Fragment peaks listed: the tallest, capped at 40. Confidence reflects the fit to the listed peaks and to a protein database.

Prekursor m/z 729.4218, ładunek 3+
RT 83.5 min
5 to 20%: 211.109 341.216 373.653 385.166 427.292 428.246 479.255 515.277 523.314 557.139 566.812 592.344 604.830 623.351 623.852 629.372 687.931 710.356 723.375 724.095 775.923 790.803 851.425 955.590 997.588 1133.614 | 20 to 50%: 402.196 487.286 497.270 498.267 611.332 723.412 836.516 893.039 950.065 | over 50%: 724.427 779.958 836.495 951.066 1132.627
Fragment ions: 1132.627 = y10+; 566.812 = y10++; 623.351 = y11++; 723.412 = y13++; 779.958 = y14++; 836.495 = y15++; 893.039 = y16++; 950.065 = y17++; 402.196 = b4+; 515.277 = b5+; 997.588 = y18-H2O++; 385.166 = b4-NH3+; 497.270 = b5-H2O+; 611.332 = b6-NH3+; 724.427 = b7-NH3+; 487.286 = a5+; 341.216 = int. INI; 427.292 = int. ILLS; 428.246 = int. SINI
Shortlist:
#1 SSINILLSLLPLPHHFGTVK (high)
Modified residues: none
Precursor mass error: -8.6 ppm
Explained intensity: 66%
Bonds covered: 7 of 19
Protein: Ral GTPase-activating protein subunit beta (RALGAPB, Q86X10)
Location: 613-632
Residues whose order the peaks leave open: S1-I3, S8-L9, P11-K20

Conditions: The sample under study is from Homo sapiens. The sample: material: esophagogastric junction tissue. The peptides come from proteins digested with trypsin. Note that the instrument was autoflex.